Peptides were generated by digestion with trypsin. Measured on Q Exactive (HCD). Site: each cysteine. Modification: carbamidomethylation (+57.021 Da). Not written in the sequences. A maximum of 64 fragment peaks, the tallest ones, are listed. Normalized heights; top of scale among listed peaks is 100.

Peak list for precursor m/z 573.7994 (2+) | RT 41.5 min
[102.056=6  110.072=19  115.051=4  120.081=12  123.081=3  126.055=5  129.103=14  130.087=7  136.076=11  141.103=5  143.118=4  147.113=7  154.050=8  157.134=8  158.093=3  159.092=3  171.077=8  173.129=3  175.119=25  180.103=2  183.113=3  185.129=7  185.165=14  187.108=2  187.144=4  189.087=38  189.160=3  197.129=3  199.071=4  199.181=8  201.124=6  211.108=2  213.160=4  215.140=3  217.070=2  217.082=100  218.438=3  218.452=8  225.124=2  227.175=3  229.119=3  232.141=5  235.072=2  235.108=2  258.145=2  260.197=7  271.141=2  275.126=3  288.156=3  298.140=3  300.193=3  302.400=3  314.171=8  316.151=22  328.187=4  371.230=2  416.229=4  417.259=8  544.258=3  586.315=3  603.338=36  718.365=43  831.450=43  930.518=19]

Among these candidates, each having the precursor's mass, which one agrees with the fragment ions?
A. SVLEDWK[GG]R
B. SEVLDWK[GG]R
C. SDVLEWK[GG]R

Answer: B

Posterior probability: 0.99
Fragment matches: 175.12 y1, 417.26 y2, 603.34 y3, 718.37 y4, 831.45 y5, 416.23 y5 2+, 930.52 y6, 217.08 b2, 316.15 b3, 544.26 b5, 158.09 y1-NH3, 586.32 y3-NH3, 199.07 b2-H2O, 298.14 b3-H2O, 189.09 a2, 288.16 a3, 185.17 VL-CO internal, 201.12 EV-CO internal, 211.11 EV-H2O internal, 213.16 VL internal, 229.12 EV internal, 328.19 VLD internal, 102.06 imm. E, 159.09 imm. W